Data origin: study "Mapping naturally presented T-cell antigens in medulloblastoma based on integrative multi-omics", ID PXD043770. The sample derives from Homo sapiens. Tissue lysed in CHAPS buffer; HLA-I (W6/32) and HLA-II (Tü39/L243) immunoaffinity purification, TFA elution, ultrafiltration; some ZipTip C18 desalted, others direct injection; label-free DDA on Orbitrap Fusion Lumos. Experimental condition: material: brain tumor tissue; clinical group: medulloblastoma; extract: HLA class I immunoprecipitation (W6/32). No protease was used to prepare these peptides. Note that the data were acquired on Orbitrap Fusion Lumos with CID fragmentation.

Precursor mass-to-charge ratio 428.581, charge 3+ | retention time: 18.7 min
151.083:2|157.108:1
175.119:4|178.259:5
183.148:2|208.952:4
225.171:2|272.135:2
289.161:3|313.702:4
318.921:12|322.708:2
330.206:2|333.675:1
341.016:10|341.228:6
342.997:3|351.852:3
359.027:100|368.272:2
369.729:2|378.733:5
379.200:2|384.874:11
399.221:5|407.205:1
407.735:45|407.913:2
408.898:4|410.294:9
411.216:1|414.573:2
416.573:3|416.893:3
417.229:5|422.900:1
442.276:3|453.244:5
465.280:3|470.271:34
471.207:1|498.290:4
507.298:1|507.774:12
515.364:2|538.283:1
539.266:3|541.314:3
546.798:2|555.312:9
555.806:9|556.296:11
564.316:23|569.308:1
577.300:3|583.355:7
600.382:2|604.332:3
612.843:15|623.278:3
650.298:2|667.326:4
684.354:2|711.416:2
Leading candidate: RIAELQQRNR
How sure: secure
Calculated monoisotopic mass: 1282.7218 Da
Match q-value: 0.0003
Organism: Homo sapiens
Precursor neutral mass: 1282.721 Da
Stretches of unproven order: Q7-R8
Assignments:
175.119 y1+
289.161 y2+
407.735 y6++
507.774 y8++
564.316 y9++
341.228 b3+
470.271 b4+
583.355 b5+
711.416 b6+
498.290 b8++
555.312 b9++
157.108 y1-H2O+
272.135 y2-NH3+
556.296 y4-NH3+
684.354 y5-NH3+
399.221 y6-NH3++
555.806 y9-NH3++
453.244 b4-NH3+
546.798 b9-NH3++
442.276 a4+
422.900 precursor-NH3+++